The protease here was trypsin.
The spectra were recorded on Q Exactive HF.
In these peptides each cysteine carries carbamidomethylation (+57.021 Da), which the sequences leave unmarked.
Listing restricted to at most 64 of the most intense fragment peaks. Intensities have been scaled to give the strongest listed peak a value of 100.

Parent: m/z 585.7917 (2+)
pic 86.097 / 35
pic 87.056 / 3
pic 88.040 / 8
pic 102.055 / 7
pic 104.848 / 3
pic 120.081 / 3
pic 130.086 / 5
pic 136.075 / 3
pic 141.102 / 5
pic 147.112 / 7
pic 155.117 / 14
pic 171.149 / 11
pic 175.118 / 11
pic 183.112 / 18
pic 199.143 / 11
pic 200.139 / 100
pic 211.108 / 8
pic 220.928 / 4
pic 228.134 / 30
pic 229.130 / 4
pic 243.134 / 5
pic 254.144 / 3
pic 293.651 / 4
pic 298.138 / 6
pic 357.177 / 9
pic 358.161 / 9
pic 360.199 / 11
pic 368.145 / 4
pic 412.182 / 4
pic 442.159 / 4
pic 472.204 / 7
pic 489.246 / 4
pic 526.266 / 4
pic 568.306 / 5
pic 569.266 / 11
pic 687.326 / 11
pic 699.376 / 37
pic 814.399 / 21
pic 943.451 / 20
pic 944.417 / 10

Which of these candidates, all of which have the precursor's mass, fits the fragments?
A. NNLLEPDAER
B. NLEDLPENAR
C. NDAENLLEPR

B fits best.

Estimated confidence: 99%
Annotated peaks: imm. L/I (86.10) | a1 (87.06) | imm. D (88.04) | imm. E (102.06) | y1 (175.12) | a2 (200.14) | b2-17 (211.11) | b2 (228.13) | y2-17 (229.13) | int LE (243.13) | y5^2 (293.65) | b3 (357.18) | int LED (358.16) | y3 (360.20) | int PENA (412.18) | b4 (472.20) | y4 (489.25) | y5-17 (569.27) | y6 (699.38) | y7 (814.40) | y8 (943.45)